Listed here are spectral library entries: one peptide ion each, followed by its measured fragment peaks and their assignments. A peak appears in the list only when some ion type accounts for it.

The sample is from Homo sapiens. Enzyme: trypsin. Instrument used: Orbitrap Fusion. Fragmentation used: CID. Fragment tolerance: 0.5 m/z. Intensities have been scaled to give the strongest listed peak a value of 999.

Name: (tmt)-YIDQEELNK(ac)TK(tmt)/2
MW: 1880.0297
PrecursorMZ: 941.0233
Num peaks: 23
365.2 73 a1
376.3 138 y1
393.3 209 b1
477.3 157 y2
506.3 180 b2
621.3 999 b3
622.3 71 b3 isotope
647.4 170 y3
749.5 121 b4
761.4 233 y4
874.6 276 y5
878.4 210 b5
932.3 264 p-H2O^2+
1003.6 203 y6
1007.5 220 b6
1120.7 177 b7
1132.7 121 y7
1234.7 142 b8
1242.8 143 y8-H2O
1260.9 682 y8
1375.9 286 y9
1488.9 179 y10
1505.9 118 b10
Reliability: 0.99

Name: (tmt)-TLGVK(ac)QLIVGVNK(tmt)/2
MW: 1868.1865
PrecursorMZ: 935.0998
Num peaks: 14
490.3 292 y2
501.4 325 b3
600.3 302 b4
646.4 999 y4
647.5 397 y4 isotope
745.5 605 y5
746.5 360 y5 isotope
770.4 470 b5
858.5 422 y6
898.5 500 b6
971.8 297 y7
1124.8 363 b8
1223.8 311 b9
1269.8 258 y9
Reliability: 0.99